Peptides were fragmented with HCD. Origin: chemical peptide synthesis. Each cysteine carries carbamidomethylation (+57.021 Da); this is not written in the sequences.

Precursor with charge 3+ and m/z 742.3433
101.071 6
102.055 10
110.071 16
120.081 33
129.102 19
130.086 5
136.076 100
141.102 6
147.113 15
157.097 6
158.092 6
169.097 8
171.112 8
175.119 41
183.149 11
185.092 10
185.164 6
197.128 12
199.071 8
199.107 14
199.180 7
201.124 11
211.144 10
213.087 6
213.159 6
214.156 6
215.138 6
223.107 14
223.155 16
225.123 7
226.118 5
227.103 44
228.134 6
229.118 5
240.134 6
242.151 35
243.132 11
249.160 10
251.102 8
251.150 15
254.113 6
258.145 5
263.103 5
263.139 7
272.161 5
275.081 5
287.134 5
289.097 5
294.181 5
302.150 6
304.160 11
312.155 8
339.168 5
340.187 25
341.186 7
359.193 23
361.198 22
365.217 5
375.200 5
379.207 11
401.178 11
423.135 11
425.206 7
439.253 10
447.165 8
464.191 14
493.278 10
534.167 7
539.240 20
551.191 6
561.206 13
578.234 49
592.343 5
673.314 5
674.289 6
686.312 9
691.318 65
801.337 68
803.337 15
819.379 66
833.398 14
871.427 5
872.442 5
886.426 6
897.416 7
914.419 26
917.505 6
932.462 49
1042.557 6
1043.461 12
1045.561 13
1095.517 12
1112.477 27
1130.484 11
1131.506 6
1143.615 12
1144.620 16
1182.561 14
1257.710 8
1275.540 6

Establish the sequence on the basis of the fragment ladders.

Taking the precursor at m/z 742.3433 with its charge of 3+, we get a neutral mass of 2224.008 Da.

Reading the y ions from the C-terminus, with water plus a proton (19.018) as the start:
y1 175.119: +156.101 = R
y2 304.160: +129.041 = E
y3 464.191: +160.031 = C(+57.02)
y4 578.234: +114.043 = N
y5 691.318: +113.084 = L/I
y6 819.379: +128.061 = Q
y7 932.462: +113.083 = L/I
y8 1095.517: +163.055 = Y
y9 1182.561: +87.044 = S
From the last y ion up to MH+: 1042.45 = a stretch of undetermined residues

b ladder, read from the N-terminal end, beginning with a proton (1.007):
b2 251.150: +250.143 = a gap consistent with H + L/I
b3 379.207: +128.057 = Q
b4 539.240: +160.033 = C(+57.02)
b5 686.312: +147.072 = F
b6 801.337: +115.025 = D
b7 914.419: +113.082 = L/I
b8 1043.461: +129.042 = E
b9 1130.484: +87.023 = S

The steps fix <250.143>QCFDLESYLQLNCER, where a mass stands for residues that they leave open. Each L may be isoleucine.

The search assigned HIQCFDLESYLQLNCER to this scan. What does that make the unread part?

250.143: HI, 250.143 by calculation
Calculated mass 2224.004 Da; observed 2224.008 Da.

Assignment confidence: 0.99
Fragment matches:
101.07 immonium Q
102.06 immonium E
110.07 immonium H
120.08 immonium F
136.08 immonium Y
158.09 y1-NH3
175.12 y1
201.12 internal DL-CO
214.16 internal IQ-CO
215.14 internal LE-CO
223.11 internal SY-CO
223.16 a2
225.12 internal LE-H2O
228.13 internal LN
229.12 internal DL
242.15 internal IQ
243.13 internal LE
251.10 internal SY
251.15 b2
263.10 internal FD
275.08 internal NC
287.13 y2-NH3
289.10 internal QC
304.16 y2
361.20 b3-H2O
379.21 b3
423.14 internal CFD
447.17 y3-NH3
464.19 y3
539.24 b4
551.19 internal QCFD
561.21 y4-NH3
578.23 y4
673.31 y5-H2O
674.29 y5-NH3
686.31 b5
691.32 y5
801.34 b6
819.38 y6
886.43 a7
914.42 b7
932.46 y7
1043.46 b8
1095.52 y8
1112.48 b9-H2O
1130.48 b9
1182.56 y9
1275.54 b10-H2O